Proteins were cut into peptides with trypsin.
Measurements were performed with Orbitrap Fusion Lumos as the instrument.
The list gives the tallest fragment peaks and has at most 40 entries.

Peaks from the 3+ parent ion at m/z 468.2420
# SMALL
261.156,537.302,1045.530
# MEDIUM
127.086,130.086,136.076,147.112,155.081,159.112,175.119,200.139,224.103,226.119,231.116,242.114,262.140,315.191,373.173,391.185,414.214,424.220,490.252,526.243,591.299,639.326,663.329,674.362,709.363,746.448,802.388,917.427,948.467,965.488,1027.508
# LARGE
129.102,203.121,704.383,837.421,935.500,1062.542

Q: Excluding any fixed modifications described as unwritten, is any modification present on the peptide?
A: No, there is none to report.

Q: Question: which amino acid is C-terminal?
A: Lysine (K).

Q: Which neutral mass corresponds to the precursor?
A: The neutral mass is 1401.704 Da, from (m/z − 1.00728) × 3.

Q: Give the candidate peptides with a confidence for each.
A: GPSVPQYHIYNK
Estimated probability: 0.99

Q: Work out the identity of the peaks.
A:
y1: 147.112
y2: 261.156
y3: 424.220
y4: 537.302
y5: 674.362
y6: 837.421
y7: 965.488
y8: 1062.542
b2: 155.081
b3: 242.114
b9++: 490.252
y1-H2O: 129.102
y1-NH3: 130.086
y7-NH3: 948.467
y8-NH3: 1045.530
b3-H2O: 224.103
a2: 127.086
internal-PQ: 226.119
internal-YHI: 414.214
internal-PQYH: 526.243
internal-PQYHI: 639.326
internal-PQYHIY: 802.388
immonium Y: 136.076

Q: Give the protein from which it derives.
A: Venom dipeptidyl peptidase 4 (g.34849, A0A1B6GG80, Cuerna arida), residues 471 to 482.

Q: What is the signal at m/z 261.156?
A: Ion y2 is the peak at m/z 261.156: the last 2 residues (NK), charge 1+.